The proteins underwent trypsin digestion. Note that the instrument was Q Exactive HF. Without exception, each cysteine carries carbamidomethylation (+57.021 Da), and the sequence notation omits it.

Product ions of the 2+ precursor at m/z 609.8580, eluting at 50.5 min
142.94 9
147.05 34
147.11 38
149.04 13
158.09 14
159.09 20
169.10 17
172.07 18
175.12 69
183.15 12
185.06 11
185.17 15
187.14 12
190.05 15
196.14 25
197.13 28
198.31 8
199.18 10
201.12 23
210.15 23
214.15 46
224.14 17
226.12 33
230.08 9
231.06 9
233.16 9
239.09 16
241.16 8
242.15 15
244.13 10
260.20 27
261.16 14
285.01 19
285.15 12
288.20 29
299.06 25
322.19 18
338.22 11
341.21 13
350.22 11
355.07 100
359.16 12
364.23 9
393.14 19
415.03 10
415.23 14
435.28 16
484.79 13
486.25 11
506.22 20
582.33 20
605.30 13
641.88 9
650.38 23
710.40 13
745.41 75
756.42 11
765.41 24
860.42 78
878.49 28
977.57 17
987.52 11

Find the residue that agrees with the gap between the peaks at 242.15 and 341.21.
Observed 99.06, residue mass 99.07, matched to valine (V).

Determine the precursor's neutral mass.
1217.701 Da = 2 × (m/z − 1.00728).

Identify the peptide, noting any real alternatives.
{"QLVLDNYILK": "99%"}

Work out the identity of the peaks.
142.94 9 none
147.05 34 none
147.11 38 y1
149.04 13 none
158.09 14 none
159.09 20 none
169.10 17 none
172.07 18 none
175.12 69 none
183.15 12 none
185.06 11 none
185.17 15 none
187.14 12 none
190.05 15 none
196.14 25 none
197.13 28 none
198.31 8 none
199.18 10 none
201.12 23 none
210.15 23 none
214.15 46 a2
224.14 17 b2-H2O
226.12 33 none
230.08 9 none
231.06 9 none
233.16 9 none
239.09 16 none
241.16 8 none
242.15 15 b2
244.13 10 none
260.20 27 y2
261.16 14 none
285.01 19 none
285.15 12 none
288.20 29 none
299.06 25 none
322.19 18 none
338.22 11 none
341.21 13 b3
350.22 11 none
355.07 100 none
359.16 12 none
364.23 9 none
393.14 19 none
415.03 10 none
415.23 14 none
435.28 16 none
484.79 13 none
486.25 11 none
506.22 20 none
582.33 20 none
605.30 13 none
641.88 9 none
650.38 23 y5
710.40 13 none
745.41 75 none
756.42 11 none
765.41 24 y6
860.42 78 none
878.49 28 y7
977.57 17 y8
987.52 11 none

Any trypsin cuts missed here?
No missed sites.

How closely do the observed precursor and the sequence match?
Theoretical m/z = 609.8583, thus error = -0.4 ppm.